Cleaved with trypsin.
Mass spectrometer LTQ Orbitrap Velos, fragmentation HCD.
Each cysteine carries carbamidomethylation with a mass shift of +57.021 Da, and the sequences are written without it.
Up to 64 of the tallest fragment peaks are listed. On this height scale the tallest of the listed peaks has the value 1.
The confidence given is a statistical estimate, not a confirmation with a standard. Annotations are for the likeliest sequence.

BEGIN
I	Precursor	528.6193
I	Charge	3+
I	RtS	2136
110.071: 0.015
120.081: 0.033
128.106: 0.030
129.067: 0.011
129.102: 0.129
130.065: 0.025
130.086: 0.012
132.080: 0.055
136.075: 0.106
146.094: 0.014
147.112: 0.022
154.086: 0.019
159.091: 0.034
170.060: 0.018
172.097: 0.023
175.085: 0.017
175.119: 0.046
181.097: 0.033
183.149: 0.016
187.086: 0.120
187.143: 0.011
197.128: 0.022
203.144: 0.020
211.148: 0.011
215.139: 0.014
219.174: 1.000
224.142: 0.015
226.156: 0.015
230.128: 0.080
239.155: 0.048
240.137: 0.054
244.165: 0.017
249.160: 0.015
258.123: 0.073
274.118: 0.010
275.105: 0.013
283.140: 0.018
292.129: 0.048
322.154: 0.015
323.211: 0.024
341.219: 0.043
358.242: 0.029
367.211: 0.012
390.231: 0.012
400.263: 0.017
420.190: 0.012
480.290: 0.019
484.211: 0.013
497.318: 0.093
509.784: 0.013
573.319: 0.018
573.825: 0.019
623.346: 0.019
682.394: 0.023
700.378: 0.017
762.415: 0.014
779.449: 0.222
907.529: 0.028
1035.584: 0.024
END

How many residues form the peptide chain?
The peptide is 13 residues long.

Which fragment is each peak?
175.119 y1 +R; 400.263 y3 +PK; 497.318 y4 +P; 249.160 y4++; 682.394 y6 +GQ; 779.449 y7 +P; 390.231 y7++; 274.118 b2 +SW; 480.290 y4-NH3; 762.415 y7-NH3; 509.784 y9-NH3++; 573.825 y10-NH3++; 120.081 immonium F; 159.091 immonium W

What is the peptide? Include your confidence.
SWFQQKPGQPPKR, very likely, 95%

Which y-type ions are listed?
y1, y3, y4, y6 and y7.

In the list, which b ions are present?
b2.

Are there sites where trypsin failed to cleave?
Yes, 1: after K12.